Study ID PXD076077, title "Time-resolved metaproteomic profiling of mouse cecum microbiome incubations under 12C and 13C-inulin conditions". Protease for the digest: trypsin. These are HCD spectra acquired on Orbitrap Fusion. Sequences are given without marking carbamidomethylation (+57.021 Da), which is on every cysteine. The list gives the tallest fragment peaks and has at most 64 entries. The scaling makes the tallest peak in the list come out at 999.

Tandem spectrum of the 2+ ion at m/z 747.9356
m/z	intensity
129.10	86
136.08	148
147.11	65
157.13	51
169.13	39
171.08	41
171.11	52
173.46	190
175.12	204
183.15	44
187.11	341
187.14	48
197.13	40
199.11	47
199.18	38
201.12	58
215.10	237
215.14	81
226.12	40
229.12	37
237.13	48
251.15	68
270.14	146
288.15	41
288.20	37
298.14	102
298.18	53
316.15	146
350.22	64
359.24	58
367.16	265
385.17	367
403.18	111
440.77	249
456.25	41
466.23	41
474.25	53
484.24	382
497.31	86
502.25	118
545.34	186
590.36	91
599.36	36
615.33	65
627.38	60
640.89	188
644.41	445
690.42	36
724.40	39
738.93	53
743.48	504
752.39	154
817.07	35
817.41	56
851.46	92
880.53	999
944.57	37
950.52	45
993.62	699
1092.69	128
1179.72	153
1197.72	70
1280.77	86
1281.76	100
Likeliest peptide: DVTSVIHVVSVAIR (confidence 99%)
Chemical formula: C66H115N19O20 | Mass error: +0.0 ppm | Explained intensity: 80% | Backbone bonds with an ion: 12 of 13 | Measured neutral mass: 1493.857 Da
Matched peaks: 175.12 is y(1), 288.20 is y(2), 359.24 is y(3), 545.34 is y(5), 644.41 is y(6), 743.48 is y(7), 880.53 is y(8), 440.77 is y(8)++, 993.62 is y(9), 497.31 is y(9)++, 1092.69 is y(10), 1179.72 is y(11), 590.36 is y(11)++, 1280.77 is y(12), 640.89 is y(12)++, 690.42 is y(13)++, 215.10 is b(2), 316.15 is b(3), 403.18 is b(4), 502.25 is b(5), 615.33 is b(6), 752.39 is b(7), 851.46 is b(8), 950.52 is b(9), 627.38 is y(6)-NH3, 298.14 is b(3)-H2O, 385.17 is b(4)-H2O, 484.24 is b(5)-H2O, 187.11 is a(2), 288.15 is a(3), 474.25 is a(5), 724.40 is a(7), 738.93 is prec-H2O++, 171.11 is int. VA, 201.12 is int. VT, 237.13 is int. HV, 251.15 is int. IH, 350.22 is int. VIH, 1281.76 is y(12) 13C